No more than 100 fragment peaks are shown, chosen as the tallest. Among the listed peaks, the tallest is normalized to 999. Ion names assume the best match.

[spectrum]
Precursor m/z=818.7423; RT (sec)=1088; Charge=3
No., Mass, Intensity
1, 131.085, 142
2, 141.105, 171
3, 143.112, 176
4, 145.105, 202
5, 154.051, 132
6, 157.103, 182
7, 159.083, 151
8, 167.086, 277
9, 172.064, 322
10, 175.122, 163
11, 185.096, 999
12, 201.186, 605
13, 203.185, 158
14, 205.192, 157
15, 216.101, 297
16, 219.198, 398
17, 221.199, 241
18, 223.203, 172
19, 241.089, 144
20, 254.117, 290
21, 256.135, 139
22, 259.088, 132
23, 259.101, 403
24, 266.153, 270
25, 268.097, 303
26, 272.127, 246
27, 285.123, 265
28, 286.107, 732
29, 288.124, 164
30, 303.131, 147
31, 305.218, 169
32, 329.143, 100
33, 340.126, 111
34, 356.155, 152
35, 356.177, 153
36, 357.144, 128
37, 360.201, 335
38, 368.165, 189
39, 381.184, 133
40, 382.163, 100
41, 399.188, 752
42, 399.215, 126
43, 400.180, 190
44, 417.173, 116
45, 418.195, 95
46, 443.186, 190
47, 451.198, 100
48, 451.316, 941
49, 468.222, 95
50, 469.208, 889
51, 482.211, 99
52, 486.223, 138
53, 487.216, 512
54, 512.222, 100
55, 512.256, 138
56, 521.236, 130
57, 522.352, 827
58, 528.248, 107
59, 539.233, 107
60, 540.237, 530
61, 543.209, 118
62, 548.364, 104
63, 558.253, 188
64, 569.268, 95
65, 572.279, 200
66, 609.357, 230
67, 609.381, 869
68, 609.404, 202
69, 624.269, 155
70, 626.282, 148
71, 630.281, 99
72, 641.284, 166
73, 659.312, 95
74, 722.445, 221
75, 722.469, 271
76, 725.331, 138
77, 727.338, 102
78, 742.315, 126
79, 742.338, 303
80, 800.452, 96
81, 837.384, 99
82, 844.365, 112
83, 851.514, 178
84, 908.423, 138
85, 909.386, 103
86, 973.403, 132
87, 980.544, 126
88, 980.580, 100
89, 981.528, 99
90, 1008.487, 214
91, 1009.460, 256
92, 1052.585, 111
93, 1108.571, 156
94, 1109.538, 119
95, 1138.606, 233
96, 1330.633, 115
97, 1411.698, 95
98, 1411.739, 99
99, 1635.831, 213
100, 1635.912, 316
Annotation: 254.12 [b3-18] | 272.13 [b3] | 303.13 [int. SNT] | 399.19 [int. PSVD] | 451.32 [y1] | 469.21 [b5-18] | 487.22 [b5] | 522.35 [y2] | 540.24 [b6-18] | 558.25 [b6] | 609.38 [y3] | 641.28 [b7-18] | 659.31 [b7] | 722.47 [y4] | 742.34 [b8-18] | 851.51 [y5] | 980.54 [y6] | 1138.61 [y8] | 1411.74 [y11]
Proposed peptides:
* (ac)-AASNTATTPSVDSASAEELSAK(itraq8) - 99%
Mods: acetylation on the N-terminus and an iTRAQ 8-plex tag on K22 | Formula: C94[13C]7H168N27[15N]O42 | Calculated monoisotopic mass: 2453.2076 Da | Intensity explained: 34% | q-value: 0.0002

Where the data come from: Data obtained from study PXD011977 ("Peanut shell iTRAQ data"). The sample was taken from Arachis hypogaea. Experimental condition: run type: fraction series; material: shell; extract: high-pH reversed-phase peptide fraction; itraq channels: mixed treatment conditions. Proteins were cut into peptides with trypsin. Note that the instrument was TripleTOF 5600.